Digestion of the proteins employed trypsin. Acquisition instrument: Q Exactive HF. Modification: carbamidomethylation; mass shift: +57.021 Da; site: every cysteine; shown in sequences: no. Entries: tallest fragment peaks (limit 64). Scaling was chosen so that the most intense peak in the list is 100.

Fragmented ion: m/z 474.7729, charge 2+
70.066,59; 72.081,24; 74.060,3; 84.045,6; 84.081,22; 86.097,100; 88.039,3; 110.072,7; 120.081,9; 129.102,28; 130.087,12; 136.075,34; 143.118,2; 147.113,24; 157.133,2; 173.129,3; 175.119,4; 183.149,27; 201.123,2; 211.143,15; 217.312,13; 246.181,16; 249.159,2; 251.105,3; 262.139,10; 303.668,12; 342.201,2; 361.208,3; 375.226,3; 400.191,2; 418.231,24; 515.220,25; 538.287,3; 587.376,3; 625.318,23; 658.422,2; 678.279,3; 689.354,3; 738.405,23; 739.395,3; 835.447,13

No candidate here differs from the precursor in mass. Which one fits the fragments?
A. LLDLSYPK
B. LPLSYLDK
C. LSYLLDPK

B. Per candidate, the matched b and y ions number 4 for A, 9 for B and 4 for C.

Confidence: 99%
Explained peaks:
86.097: imm. L/I
70.066: imm. P
136.075: imm. Y
129.102: y1-H2O
183.149: a2
147.113: y1
418.231: y7 2+
625.318: y5
738.405: y6
84.081: imm. K-NH3
211.143: b2
835.447: y7
130.087: y1-NH3
262.139: y2
538.287: y4
251.105: int(SY)
689.354: int(PLSYLD)
375.226: y3
88.039: imm. D
173.129: int(LS-CO)
201.123: int(LS)
Probably co-isolated: RNEDYSALLDVK (3+), giving y2 246.181, y3 361.208, b3 400.191, b4 515.220, y5 587.376, b5 678.279